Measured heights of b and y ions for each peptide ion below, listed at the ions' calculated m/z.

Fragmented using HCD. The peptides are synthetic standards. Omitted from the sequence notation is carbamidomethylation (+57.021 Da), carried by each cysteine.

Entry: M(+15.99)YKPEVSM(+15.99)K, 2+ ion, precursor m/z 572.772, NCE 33
706.344;100 y6
147.113;30 y1
311.106;23 b2
834.439;23 y7
381.180;21 y3
764.365;17 b6
439.201;13 b3
294.148;11 y2
851.397;9 b7
353.676;8 y6++
480.249;8 y4
665.296;8 b5
997.502;8 y8
609.291;6 y5
417.723;5 y7++

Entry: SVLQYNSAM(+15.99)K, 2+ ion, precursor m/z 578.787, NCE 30
729.324;100 y6
187.108;74 b2
970.466;56 y8
857.382;48 y7
566.260;25 y5
485.737;19 y8++
300.192;17 b3
452.217;14 y4
294.148;10 y2
429.195;7 y7++
147.113;6 y1
365.185;6 y3
428.250;4 b4

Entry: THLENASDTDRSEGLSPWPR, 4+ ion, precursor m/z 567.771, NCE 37
555.304;100 y4
239.114;72 b2
272.172;47 y2
278.156;46 y4++
642.336;37 y5
352.198;32 b3
458.251;32 y3
758.363;31 y13++
700.849;27 y12++
757.329;25 b14++
595.283;24 b5
801.879;21 y14++
666.321;17 b6
175.119;16 y1
481.241;15 b4
321.672;9 y5++
592.812;9 y10++
650.326;7 y11++
812.441;7 y7
728.819;5 b13++
813.871;4 b15++
1028.516;4 y9
298.145;3 b5++
868.380;3 b8
378.214;2 y6++
755.420;2 y6

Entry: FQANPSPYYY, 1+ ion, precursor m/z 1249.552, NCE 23
789.345;100 y6
1068.479;43 b9
645.299;41 b6
605.261;33 y4
903.388;21 y7
905.415;19 b8
461.214;12 b4
974.425;12 y8
558.267;4 b5
276.134;2 b2
692.293;2 y5
742.352;2 b7
345.145;1 y2
347.171;1 b3

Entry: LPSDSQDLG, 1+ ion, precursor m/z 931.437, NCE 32
743.321;100 b7
818.353;44 y8
413.203;34 b4
211.144;24 b2
500.235;23 b5
628.294;20 b6
856.405;16 b8
298.176;11 b3
432.209;7 y4

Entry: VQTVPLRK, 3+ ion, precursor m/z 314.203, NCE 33
513.351;100 y4
257.179;33 y4++
416.298;21 y3
612.419;11 y5
228.134;8 b2
303.214;8 y2
147.113;6 y1
713.467;5 y6
329.182;2 b3